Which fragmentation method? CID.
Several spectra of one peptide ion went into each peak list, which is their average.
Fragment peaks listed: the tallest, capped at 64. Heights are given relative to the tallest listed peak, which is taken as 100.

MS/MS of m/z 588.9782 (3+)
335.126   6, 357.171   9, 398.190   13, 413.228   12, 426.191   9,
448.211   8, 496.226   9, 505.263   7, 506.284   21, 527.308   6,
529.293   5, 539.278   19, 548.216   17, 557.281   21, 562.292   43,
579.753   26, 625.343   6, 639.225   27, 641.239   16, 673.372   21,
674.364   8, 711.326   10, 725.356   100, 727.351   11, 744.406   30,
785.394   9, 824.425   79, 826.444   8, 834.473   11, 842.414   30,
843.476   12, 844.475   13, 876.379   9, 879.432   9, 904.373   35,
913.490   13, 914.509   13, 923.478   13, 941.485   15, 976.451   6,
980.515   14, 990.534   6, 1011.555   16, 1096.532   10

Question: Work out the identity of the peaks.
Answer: 505.26 -> y(4), 562.29 -> y(5) +G, 725.36 -> y(6) +Y, 824.43 -> y(7) +V, 923.48 -> y(8) +V, 980.52 -> y(9) +G, 357.17 -> b(4), 557.28 -> b(6) +SI, 785.39 -> b(8) +LD, 842.41 -> b(9) +G, 941.49 -> b(10) +V, 426.19 -> b(5)-H2O, 539.28 -> b(6)-H2O, 529.29 -> a(6), 913.49 -> a(10), 335.13 -> internal YGN, 448.21 -> internal YGNL, 914.51 -> a(10) 13C

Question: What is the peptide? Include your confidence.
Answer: LGGESILDGVVYGNLMK, 99%

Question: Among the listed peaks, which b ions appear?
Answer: b4, b6, b8, b9 and b10.

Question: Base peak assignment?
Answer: The peak at m/z 725.356 comes from y(6), that is, the last 6 residues (YGNLMK), charge 1+.